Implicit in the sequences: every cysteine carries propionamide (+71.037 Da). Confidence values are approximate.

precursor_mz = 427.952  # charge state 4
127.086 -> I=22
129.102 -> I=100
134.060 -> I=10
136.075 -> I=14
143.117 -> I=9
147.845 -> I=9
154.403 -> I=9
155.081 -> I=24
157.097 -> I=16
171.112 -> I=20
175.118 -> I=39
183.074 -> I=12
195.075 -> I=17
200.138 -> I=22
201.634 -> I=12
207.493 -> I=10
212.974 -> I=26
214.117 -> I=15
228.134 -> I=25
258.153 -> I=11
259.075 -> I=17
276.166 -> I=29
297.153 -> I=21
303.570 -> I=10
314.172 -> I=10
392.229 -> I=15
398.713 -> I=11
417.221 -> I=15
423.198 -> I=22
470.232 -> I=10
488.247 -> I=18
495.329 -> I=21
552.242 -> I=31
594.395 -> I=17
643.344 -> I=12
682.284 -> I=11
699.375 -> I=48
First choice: VAKPVVEM(ox)DGDEM(ox)TR
Chance of being right: 99%
Share of listed intensity explained: 30%
Source protein: Isocitrate dehydrogenase [NADP], mitochondrial (IDH2, Q04467)
Residues: 46-60
Residues the ladder does not order: V1-A2, K3-V5, E7-D11
Fragment assignments:
175.118 y1
276.166 y2
423.198 y3
552.242 y4
171.112 b2
495.329 b5
594.395 b6
258.153 y2-H2O
488.247 y4-CH4SO
143.117 a2

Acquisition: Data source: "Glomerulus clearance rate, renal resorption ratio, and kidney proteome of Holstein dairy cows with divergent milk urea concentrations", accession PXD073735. Taxonomy: Bos taurus. The sample: strain: German Holstein; material: kidney cortex and medulla; medium: total mixed ration, 15% crude protein. The digestion used trypsin. Acquisition was done on Q Exactive HF.